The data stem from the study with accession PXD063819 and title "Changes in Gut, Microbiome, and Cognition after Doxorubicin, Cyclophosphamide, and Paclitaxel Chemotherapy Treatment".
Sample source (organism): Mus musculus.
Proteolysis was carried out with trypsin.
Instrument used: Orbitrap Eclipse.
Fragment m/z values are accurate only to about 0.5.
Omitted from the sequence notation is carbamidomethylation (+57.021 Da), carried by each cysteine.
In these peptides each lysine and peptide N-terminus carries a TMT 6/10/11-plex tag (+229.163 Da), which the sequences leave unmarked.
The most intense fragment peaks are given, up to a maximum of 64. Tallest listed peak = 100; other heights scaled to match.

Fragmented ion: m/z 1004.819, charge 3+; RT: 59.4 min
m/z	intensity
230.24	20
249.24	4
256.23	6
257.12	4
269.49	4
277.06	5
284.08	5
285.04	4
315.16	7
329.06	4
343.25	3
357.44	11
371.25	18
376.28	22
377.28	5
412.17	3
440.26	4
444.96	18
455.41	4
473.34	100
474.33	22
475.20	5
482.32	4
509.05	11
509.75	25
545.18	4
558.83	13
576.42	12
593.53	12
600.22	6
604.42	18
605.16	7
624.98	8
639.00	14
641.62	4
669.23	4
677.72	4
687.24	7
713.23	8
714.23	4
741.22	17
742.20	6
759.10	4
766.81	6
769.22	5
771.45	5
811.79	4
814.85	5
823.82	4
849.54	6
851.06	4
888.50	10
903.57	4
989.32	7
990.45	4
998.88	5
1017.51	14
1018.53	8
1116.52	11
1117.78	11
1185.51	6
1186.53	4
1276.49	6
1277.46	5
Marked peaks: 371.25 is b4^2 | 376.28 is y1 | 377.28 is y1 iso1 | 444.96 is b5^2 | 473.34 is y2 | 474.33 is y2 iso1 | 509.05 is b6^2 | 558.83 is b7^2 or y8^2 | 576.42 is a3 | 604.42 is b3 | 639.00 is b8^2 | 741.22 is b4 | 742.20 is b4 iso1 | 823.82 is b11^2 | 888.50 is b5 | 1017.51 is b6 | 1018.53 is b6 iso1 | 1116.52 is b7 or y8 | 1276.49 is b8 | 1277.46 is b8 iso1
Best candidate: ENMHFEVCPWSSYLTGAWDPK
Certainty: very high
Modified residues: only the fixed ones | Formula: C132[13C]8H200N30[15N]2O38S2 | Share of listed intensity explained: 55% | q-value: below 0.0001 | Protein: Adenosine deaminase (Ada, P03958) | Location: 255-275 | Species: Mus musculus | Precursor neutral mass: 3011.435 Da | Order taken from the database: E1-M3, V7-C8, P9-S11, S12-D19